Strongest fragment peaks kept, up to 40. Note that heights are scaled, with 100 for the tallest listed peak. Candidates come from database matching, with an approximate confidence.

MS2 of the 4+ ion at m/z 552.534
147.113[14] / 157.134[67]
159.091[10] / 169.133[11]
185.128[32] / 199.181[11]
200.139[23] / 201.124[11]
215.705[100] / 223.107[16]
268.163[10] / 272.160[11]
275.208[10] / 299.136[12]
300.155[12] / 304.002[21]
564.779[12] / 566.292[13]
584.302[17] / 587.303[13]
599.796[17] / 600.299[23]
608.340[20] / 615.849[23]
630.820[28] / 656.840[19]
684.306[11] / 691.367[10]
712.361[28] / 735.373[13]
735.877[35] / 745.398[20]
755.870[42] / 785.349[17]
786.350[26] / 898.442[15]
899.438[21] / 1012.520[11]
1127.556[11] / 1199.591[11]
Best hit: VSVPSNLSYSEWLHGFEKK - 0.99
PTMs: none
Formula: C102H151N25O30
Monoisotopic mass: 2206.1059 Da
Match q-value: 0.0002
Source protein: Kinectin 1 (KTN1, A0AAA9SFW6)
Taxon: Bos taurus
Observed mass: 2206.107 Da
Peak annotations:
147.113[14] <y1> / 157.134[67] <?>
159.091[10] <imm(W)> / 169.133[11] <?>
185.128[32] <?> / 199.181[11] <?>
200.139[23] <?> / 201.124[11] <?>
215.705[100] <?> / 223.107[16] <?>
268.163[10] <b3-H2O> / 272.160[11] <?>
275.208[10] <y2> / 299.136[12] <int. PSN>
300.155[12] <?> / 304.002[21] <?>
564.779[12] <?> / 566.292[13] <b6-H2O>
584.302[17] <b6> / 587.303[13] <y9^2>
599.796[17] <?> / 600.299[23] <?>
608.340[20] <y5> / 615.849[23] <?>
630.820[28] <y10^2> / 656.840[19] <?>
684.306[11] <?> / 691.367[10] <?>
712.361[28] <?> / 735.373[13] <?>
735.877[35] <?> / 745.398[20] <y6>
755.870[42] <y12^2> / 785.349[17] <?>
786.350[26] <?> / 898.442[15] <?>
899.438[21] <?> / 1012.520[11] <?>
1127.556[11] <?> / 1199.591[11] <?>
Likely co-fragmented peptide: ALSAIADLLTNEHER/3 at m/z 551.63, with 185.128 -> b2 | 272.160 -> b3 | 684.306 -> y5 | 785.349 -> y6 | 898.442 -> y7

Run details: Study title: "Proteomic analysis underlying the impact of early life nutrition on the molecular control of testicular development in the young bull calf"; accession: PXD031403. The sample analysed here came from Bos taurus. Sample conditions: material: testes parenchyma. The digesting enzyme was trypsin. Fragmentation by HCD; spectra measured on Q Exactive.